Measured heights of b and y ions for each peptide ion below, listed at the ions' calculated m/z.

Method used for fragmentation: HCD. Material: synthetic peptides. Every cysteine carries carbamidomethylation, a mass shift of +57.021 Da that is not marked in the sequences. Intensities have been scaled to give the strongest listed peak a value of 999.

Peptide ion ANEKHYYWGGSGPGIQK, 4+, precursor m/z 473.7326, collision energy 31
147.113 281 y1
186.087 143 b2
271.668 934 y5^2+
275.171 226 y2
300.179 115 y6^2+
315.130 35 b3
388.255 108 y3
445.277 999 y4
453.709 32 b7^2+
542.330 554 y5
546.749 91 b8^2+
575.259 153 b9^2+
580.284 27 b5
599.351 165 y6
603.770 171 b10^2+
647.286 29 b11^2+
675.797 109 b12^2+
743.347 95 b6
752.834 41 b14^2+
800.426 25 y9
906.410 114 b7

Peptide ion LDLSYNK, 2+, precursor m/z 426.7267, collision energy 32
147.113 299 y1
229.118 830 b2
261.156 999 y2
312.671 13 y5^2+
342.202 22 b3
424.219 562 y3
511.251 863 y4
624.335 693 y5
739.362 620 y6

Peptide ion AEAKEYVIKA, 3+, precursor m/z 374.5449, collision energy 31
201.087 315 b2
218.150 999 y2
272.124 19 b3
331.234 256 y3
425.755 92 y7^2+
430.302 97 y4
461.274 48 y8^2+
516.790 36 b9^2+
529.262 127 b5
593.366 112 y5
692.325 60 b6
722.408 170 y6
850.503 43 y7

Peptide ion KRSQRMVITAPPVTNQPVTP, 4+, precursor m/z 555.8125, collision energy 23
116.071 928 y1
217.118 546 y2
391.229 67 b10^3+
413.239 80 y4
423.580 582 b11^3+
455.931 323 b12^3+
488.954 58 b13^3+
522.636 76 b14^3+
560.651 120 b15^3+
586.340 999 b10^2+
603.337 703 b16^3+
635.688 153 b17^3+
655.341 55 y6
668.711 162 b18^3+
702.393 576 b19^3+
732.927 497 b13^2+
783.451 91 b14^2+
840.472 133 b15^2+
904.502 746 b16^2+

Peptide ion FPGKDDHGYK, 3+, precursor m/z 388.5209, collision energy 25
147.113 79 y1
245.128 32 b2
252.632 56 y4^2+
310.145 88 y5^2+
367.198 62 y3
431.706 30 y7^2+
460.217 334 y8^2+
504.257 94 y4
508.743 999 y9^2+
545.272 59 b5
619.283 20 y5
734.310 59 y6
919.427 27 y8

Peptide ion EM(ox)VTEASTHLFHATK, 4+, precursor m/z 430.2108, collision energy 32
147.113 629 y1
248.160 487 y2
277.085 126 b2
318.843 61 y8^3+
319.198 395 y3
358.708 78 y6^2+
371.533 76 y10^3+
427.238 530 y7^2+
448.230 76 y12^3+
456.257 303 y4
477.761 99 y8^2+
521.277 449 y9^2+
556.796 999 y10^2+
603.325 615 y5
621.317 558 y11^2+
671.841 497 y12^2+
716.409 466 y6
853.468 216 y7
1041.548 93 y9

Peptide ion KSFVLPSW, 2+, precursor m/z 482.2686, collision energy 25
205.097 620 y1
216.134 23 b2
292.129 282 y2
336.708 23 b6^2+
363.203 27 b3
380.224 16 b7^2+
389.182 868 y3
462.271 251 b4
502.266 265 y4
575.355 999 b5
672.408 137 b6
759.440 683 b7

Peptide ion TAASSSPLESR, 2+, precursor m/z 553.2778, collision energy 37
173.092 999 b2
175.119 425 y1
244.129 170 b3
262.151 224 y2
601.330 575 y5
688.362 317 y6
775.394 440 y7
862.427 602 y8
933.464 639 y9